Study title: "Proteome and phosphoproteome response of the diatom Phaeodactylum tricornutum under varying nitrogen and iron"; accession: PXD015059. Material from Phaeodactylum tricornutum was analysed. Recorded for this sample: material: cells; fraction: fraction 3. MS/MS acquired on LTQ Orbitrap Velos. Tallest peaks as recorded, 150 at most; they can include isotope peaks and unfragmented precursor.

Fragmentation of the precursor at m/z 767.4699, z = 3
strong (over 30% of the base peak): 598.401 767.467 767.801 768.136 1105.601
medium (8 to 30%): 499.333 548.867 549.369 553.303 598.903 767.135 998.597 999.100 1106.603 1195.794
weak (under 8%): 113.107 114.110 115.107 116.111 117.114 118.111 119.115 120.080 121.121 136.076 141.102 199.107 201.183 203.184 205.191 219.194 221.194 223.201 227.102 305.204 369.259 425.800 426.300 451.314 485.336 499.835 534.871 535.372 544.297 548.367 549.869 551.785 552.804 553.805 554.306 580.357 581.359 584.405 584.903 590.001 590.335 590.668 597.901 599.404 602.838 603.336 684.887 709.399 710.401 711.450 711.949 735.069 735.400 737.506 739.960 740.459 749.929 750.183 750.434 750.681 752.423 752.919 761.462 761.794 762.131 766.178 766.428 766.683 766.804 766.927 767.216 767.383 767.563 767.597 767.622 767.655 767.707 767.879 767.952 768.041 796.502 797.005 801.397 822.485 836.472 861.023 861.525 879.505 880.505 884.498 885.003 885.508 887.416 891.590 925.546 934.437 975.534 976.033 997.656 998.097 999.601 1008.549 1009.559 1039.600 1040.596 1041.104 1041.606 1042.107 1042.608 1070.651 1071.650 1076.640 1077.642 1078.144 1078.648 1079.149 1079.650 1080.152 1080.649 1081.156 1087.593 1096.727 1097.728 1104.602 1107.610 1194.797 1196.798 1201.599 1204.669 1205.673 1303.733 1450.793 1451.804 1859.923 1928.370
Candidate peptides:
* [iTRAQ8plex]-K[iTRAQ8plex]LFVVPEGLEEK[iTRAQ8plex]	secure, 99%
Mods: an iTRAQ 8-plex tag on the N-terminus, an iTRAQ 8-plex tag on K1 and an iTRAQ 8-plex tag on K12
Chemical formula: C86[13C]21H178N23[15N]3O28
Ions assigned: 113.107 tag reporter; 114.110 tag reporter; 115.107 tag reporter; 116.111 tag reporter; 117.114 tag reporter; 118.111 tag reporter; 119.115 tag reporter; 121.121 tag reporter; 199.107 internal-PE-CO; 227.102 internal-PE; 369.259 b1^2+; 425.800 b2^2+; 426.300 b2^2+ M+1; 451.314 y1; 499.333 b3^2+; 499.835 b3^2+ M+1; 544.297 y7-H2O^2+; 548.867 b4^2+; 549.369 b4^2+ M+1; 549.869 b4^2+ M+2; 553.303 y7^2+; 553.805 y7^2+ M+1; 554.306 y7^2+ M+2; 580.357 y2; 581.359 y2 M+1; 598.401 b5^2+; 598.903 b5^2+ M+1; 599.404 b5^2+ M+2; 602.838 y8^2+; 603.336 y8^2+ M+1; 709.399 y3; 710.401 y3 M+1; 711.450 b7^2+; 711.949 b7^2+ M+1; 737.506 b1; 739.960 b8^2+; 740.459 b8^2+ M+1; 761.462 p-H2O^3+; 761.794 p-H2O^3+ M+1; 762.131 p-H2O^3+ M+2; 767.467 p^3+; 796.502 b9^2+; 797.005 b9^2+ M+1; 822.485 y4; 861.023 b10^2+; 861.525 b10^2+ M+1; 879.505 y5; 880.505 y5 M+1; 925.546 b11^2+; 997.656 b3; 1008.549 y6; 1009.559 y6 M+1; 1087.593 y7-H2O; 1096.727 b4; 1097.728 b4 M+1; 1105.601 y7; 1106.603 y7 M+1; 1107.610 y7 M+2; 1195.794 b5; 1196.798 b5 M+1; 1204.669 y8; 1205.673 y8 M+1; 1303.733 y9; 1450.793 y10; 1451.804 y10 M+1